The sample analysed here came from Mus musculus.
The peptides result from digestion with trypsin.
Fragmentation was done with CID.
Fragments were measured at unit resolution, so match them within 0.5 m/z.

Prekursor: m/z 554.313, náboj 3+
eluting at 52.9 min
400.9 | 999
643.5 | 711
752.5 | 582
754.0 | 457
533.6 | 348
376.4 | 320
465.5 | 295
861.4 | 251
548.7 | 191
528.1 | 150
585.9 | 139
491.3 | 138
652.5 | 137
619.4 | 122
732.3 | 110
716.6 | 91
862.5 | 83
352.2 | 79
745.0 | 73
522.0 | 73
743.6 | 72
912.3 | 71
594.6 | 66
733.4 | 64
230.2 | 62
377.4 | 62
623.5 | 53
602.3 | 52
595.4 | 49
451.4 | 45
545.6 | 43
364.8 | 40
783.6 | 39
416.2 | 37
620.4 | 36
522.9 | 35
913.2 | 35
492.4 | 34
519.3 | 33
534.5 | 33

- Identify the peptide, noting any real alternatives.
  [TMT6plex]-GERLDELQDK[TMT6plex] (prob. 99%)

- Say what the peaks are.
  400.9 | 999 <b5++>
643.5 | 711 <b9++>
752.5 | 582 <none>
754.0 | 457 <none>
533.6 | 348 <none>
376.4 | 320 <y1>
465.5 | 295 <b6++>
861.4 | 251 <y5>
548.7 | 191 <parent-H2O+++>
528.1 | 150 <none>
585.9 | 139 <b8++>
491.3 | 138 <y2>
652.5 | 137 <none>
619.4 | 122 <y3>
732.3 | 110 <y4>
716.6 | 91 <none>
862.5 | 83 <y5 M+1>
352.2 | 79 <none>
745.0 | 73 <none>
522.0 | 73 <b7++>
743.6 | 72 <none>
912.3 | 71 <none>
594.6 | 66 <none>
733.4 | 64 <y4 M+1>
230.2 | 62 <none>
377.4 | 62 <y1 M+1>
623.5 | 53 <y8++>
602.3 | 52 <y3-NH3>
595.4 | 49 <none>
451.4 | 45 <none>
545.6 | 43 <y7++>
364.8 | 40 <none>
783.6 | 39 <none>
416.2 | 37 <b2>
620.4 | 36 <y3 M+1>
522.9 | 35 <none>
913.2 | 35 <none>
492.4 | 34 <y2 M+1>
519.3 | 33 <none>
534.5 | 33 <none>

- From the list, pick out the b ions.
  b2, b5, b6, b7, b8 and b9.